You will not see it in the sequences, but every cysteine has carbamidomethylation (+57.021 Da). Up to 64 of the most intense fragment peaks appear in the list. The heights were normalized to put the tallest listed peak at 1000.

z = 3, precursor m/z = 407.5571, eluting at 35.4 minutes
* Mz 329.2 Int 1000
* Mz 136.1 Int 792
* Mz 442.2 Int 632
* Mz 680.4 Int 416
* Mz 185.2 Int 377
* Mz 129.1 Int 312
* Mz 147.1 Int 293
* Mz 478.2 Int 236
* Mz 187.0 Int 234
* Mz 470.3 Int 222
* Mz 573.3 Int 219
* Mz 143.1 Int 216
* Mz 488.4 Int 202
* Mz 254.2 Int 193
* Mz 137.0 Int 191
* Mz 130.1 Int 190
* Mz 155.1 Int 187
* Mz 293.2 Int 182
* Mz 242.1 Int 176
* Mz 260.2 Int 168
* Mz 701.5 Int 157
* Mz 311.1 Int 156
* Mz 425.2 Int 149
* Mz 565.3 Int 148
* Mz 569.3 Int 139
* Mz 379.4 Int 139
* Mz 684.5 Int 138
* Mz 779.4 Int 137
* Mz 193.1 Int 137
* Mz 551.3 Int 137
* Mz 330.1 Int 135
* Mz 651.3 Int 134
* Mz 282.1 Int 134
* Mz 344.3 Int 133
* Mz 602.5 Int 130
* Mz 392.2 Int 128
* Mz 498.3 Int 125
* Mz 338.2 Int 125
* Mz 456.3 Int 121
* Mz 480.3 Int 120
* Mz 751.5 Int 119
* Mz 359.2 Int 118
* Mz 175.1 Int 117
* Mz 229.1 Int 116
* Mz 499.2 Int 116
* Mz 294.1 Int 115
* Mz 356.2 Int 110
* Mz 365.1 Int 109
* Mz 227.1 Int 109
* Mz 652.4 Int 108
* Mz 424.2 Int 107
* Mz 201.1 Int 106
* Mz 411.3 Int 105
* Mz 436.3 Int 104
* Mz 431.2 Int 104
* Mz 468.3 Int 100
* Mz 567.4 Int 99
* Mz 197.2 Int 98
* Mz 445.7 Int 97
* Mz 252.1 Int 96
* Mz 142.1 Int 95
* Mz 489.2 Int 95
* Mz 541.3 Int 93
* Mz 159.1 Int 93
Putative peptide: K[+8.0142]LDAEDVIGSR[+10.0083]
Confidence: 0.99
Modified residues: a heavy SILAC label on K1 and a heavy SILAC label on R11
Molecular formula: C38[13C]12H87N9[15N]6O19
Precursor error: -2.7 ppm
Protein: Proliferation marker protein Ki-67 (MKI67, P46013)
Residues: 2892-2902
Organism: Homo sapiens
Annotation: 185.2 -> y1; 329.2 -> y3; 442.2 -> y4; 541.3 -> y5; 436.3 -> b4; 565.3 -> b5; 680.4 -> b6; 779.4 -> b7; 254.2 -> y2-H2O; 425.2 -> y4-NH3

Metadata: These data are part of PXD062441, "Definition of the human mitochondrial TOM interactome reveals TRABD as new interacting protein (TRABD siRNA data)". Taxonomy: Homo sapiens. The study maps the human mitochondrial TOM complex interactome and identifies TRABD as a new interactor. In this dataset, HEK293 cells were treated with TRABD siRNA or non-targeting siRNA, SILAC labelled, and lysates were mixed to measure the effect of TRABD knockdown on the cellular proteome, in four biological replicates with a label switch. The sample: strain: HEK293 Flp-In T-REx; material: whole cell lysate; medium: SILAC DMEM high glucose with 10% dialyzed FBS; time: 72 h after siRNA transfection; silac mix: TRABD siRNA versus non-targeting siRNA. Protease for the digest: trypsin. Measured on Orbitrap Ascend (HCD). Expect fragment mass errors of up to 0.5 m/z.